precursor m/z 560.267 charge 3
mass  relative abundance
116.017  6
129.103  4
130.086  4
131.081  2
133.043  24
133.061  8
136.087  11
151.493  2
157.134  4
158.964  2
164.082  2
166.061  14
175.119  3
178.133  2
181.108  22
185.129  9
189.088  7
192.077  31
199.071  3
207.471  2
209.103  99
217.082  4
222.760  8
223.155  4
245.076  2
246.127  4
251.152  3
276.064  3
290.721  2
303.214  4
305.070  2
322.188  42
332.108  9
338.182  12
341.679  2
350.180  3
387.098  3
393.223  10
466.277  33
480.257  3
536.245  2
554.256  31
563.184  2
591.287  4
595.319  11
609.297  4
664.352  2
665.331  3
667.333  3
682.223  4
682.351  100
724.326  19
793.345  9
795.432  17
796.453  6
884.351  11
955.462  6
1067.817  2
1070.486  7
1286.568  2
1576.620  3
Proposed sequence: AHIASEDC(+57.02)ISEYRK (confidence 0.99)
Formula: C70H111N21O25S | Monoisotopic mass: 1677.7781 Da
Assignments: {"129.103": "y1-H2O", "130.086": "y1-NH3", "133.043": "immonium C(cam)", "157.134": "internal IA-CO", "181.108": "a2", "185.129": "internal IA", "189.088": "internal SE-CO", "199.071": "internal SE-H2O", "209.103": "b2", "217.082": "internal SE", "223.155": "internal HI-CO", "245.076": "internal ED", "251.152": "internal HI", "276.064": "internal DC(+57.02)", "303.214": "y2", "322.188": "b3", "332.108": "internal SED", "341.679": "y5^2", "393.223": "b4", "466.277": "y3", "480.257": "b5", "536.245": "internal SEYR", "554.256": "prec-H2O^3", "591.287": "b6-H2O", "595.319": "y4", "609.297": "b6", "665.331": "y5-NH3", "682.351": "y5", "724.326": "b7", "795.432": "y6", "884.351": "b8", "955.462": "y7", "1070.486": "y8", "1286.568": "y10"}

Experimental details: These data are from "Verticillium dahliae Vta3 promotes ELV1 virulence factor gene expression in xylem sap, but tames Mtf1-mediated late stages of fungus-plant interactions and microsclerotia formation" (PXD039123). Source species: Verticillium dahliae JR2. Recorded for this sample: strain: JR2; material: mycelium; medium: potato dextrose medium; time: 5 days growth; extract: GFP-Trap pull-down eluate. Enzymatic digestion was performed using trypsin. Analysis was carried out on Q Exactive HF. Fragment m/z values are singly charged equivalents where a charge could be assigned, and as recorded otherwise.